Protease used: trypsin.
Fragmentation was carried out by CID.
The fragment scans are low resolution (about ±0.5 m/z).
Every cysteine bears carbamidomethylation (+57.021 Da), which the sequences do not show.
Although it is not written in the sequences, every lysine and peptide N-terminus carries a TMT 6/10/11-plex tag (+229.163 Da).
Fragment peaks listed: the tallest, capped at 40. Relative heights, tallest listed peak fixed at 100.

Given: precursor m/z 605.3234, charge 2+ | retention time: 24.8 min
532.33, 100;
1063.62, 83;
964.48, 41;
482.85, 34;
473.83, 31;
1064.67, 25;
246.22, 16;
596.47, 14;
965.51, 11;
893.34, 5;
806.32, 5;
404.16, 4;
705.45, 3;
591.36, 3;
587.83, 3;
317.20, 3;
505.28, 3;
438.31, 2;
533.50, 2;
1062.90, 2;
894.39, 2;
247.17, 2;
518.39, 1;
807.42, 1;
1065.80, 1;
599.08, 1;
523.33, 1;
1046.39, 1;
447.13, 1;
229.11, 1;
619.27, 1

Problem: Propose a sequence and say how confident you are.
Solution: FDVNTSAVQ
How sure: 0.90

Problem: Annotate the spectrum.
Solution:
- 1063.62: b8
- 964.48: b7
- 1064.67: b8 13C
- 246.22: y2
- 596.47: precursor-H2O(2+)
- 965.51: b7 13C
- 893.34: b6
- 806.32: b5
- 404.16: y4
- 705.45: b4
- 591.36: b3
- 317.20: y3
- 505.28: y5
- 894.39: b6 13C
- 807.42: b5 13C